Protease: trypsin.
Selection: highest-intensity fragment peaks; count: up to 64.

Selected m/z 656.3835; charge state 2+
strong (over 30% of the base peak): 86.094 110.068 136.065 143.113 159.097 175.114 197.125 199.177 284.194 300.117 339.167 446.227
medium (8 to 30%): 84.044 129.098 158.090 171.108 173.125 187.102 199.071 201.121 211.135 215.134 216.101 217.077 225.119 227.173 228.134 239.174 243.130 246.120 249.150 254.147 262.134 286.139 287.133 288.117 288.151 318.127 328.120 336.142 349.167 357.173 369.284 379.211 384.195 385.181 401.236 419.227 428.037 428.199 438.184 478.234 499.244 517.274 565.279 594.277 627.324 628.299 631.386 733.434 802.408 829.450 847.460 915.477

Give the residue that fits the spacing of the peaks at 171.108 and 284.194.
For a gap of 113.086, the match is leucine or isoleucine (L/I), with residue mass 113.084.

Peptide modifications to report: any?
No modifications to list.

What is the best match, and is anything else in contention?
GILILGLDAPSDK [0.99]

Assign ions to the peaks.
| m/z | ion |
|---|---|
| 86.09 | imm L/I |
| 446.23 | y4 |
| 284.19 | b3 |
| 300.12 | int PSD |
| 143.11 | a2 |
| 802.41 | y8 |
| 357.17 | int GLDA |
| 129.10 | y1-H2O |
| 171.11 | b2 |
| 349.17 | y3 |
| 428.20 | y4-H2O |
| 286.14 | int GLD |
| 517.27 | y5 |
| 915.48 | y9 |
| 262.13 | y2 |
| 499.24 | y5-H2O |

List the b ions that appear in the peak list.
b2 and b3.

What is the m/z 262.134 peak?
For m/z 262.134, the assignment is y2: the last 2 residues (DK), charge 1+.